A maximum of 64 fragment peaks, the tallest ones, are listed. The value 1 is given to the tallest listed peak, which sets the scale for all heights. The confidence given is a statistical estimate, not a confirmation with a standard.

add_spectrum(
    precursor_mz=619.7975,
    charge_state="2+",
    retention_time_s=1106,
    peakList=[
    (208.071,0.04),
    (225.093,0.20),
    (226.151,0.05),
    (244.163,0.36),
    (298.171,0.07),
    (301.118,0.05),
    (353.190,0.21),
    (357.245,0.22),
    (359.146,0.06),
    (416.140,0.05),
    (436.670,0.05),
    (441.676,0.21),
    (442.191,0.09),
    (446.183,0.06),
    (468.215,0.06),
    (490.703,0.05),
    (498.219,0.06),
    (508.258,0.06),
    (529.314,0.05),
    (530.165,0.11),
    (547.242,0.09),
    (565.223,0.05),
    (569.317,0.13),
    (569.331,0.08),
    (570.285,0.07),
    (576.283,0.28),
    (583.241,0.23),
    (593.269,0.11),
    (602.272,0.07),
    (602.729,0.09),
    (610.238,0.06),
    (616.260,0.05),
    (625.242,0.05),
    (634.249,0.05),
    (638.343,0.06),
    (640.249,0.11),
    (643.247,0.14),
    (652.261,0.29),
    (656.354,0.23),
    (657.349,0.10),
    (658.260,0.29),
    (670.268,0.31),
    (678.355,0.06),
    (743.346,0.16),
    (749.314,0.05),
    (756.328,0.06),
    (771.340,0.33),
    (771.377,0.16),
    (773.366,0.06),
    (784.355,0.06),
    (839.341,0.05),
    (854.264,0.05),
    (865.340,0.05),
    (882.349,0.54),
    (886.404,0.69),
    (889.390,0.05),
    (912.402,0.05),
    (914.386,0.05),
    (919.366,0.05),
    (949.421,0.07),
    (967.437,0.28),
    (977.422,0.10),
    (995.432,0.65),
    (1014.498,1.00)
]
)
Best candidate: SHKDDSPDLPK (secure)
Elemental formula: C52H83N15O20 | Theoretical neutral mass: 1237.5939 Da | Precursor error: -10.8 ppm | Backbone bonds with an ion: 8 of 10 | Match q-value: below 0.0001 | Measured neutral mass: 1237.580 Da | Peptide ends: one end was not made by the enzyme | Stretches of unproven order: P7-D8, P10-K11
Assignments: 225.093 (b2); 226.151 (y2-H2O); 244.163 (y2); 353.190 (b3); 357.245 (y3); 441.676 (b8++); 446.183 (int. KDDS); 468.215 (b4); 498.219 (b9++); 576.283 (y10++); 583.241 (b5); 638.343 (y6-H2O); 652.261 (b6-H2O); 656.354 (y6); 670.268 (b6); 749.314 (b7-H2O); 771.377 (y7); 882.349 (b8); 886.404 (y8); 967.437 (a9); 977.422 (b9-H2O); 995.432 (b9); 1014.498 (y9)

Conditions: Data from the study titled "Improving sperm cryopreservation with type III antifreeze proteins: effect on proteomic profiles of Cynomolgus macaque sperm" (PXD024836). Conditions of this sample: organism: Macaca fascicularis; material: sperm. The proteins had been digested by trypsin. Source instrument: timsTOF Pro.